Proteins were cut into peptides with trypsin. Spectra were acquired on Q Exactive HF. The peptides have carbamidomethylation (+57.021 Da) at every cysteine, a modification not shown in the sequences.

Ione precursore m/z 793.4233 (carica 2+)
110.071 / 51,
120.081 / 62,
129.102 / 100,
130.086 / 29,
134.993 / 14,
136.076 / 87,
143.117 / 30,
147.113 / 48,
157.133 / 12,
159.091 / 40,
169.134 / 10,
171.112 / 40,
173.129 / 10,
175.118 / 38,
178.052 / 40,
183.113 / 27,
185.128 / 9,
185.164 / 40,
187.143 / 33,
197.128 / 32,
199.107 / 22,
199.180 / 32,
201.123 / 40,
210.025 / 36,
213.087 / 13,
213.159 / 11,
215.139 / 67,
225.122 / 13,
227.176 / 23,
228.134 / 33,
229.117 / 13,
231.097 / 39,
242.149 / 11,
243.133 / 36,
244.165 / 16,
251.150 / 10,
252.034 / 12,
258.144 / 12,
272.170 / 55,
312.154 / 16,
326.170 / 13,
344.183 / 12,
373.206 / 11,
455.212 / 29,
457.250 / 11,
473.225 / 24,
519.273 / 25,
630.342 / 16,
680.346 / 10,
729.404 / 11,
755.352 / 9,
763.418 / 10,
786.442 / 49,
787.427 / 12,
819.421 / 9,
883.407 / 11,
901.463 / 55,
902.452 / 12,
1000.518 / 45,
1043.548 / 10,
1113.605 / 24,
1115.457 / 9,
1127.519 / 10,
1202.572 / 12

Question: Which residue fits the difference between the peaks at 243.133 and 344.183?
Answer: A difference of 101.050 is observed; it matches threonine (T), residue mass 101.048.

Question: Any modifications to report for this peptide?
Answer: No, there is none to report.

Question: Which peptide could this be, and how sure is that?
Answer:
1) EITEIVDGPISGEVK 99%

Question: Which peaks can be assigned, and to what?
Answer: 147.113 is y1, 519.273 is y5, 729.404 is y7, 786.442 is y8, 901.463 is y9, 1000.518 is y10, 1113.605 is y11, 243.133 is b2, 344.183 is b3, 473.225 is b4, 129.102 is y1-H2O, 130.086 is y1-NH3, 225.122 is b2-H2O, 326.170 is b3-H2O, 455.212 is b4-H2O, 215.139 is a2, 258.144 is internal-ISG

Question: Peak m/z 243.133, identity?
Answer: mz=243.133; ion=b2; description=the first 2 residues (EI), charge 1+

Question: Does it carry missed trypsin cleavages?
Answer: No, none.

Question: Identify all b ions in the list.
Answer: b2, b3 and b4.

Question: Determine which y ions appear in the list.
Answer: y1, y5, y7, y8, y9, y10 and y11.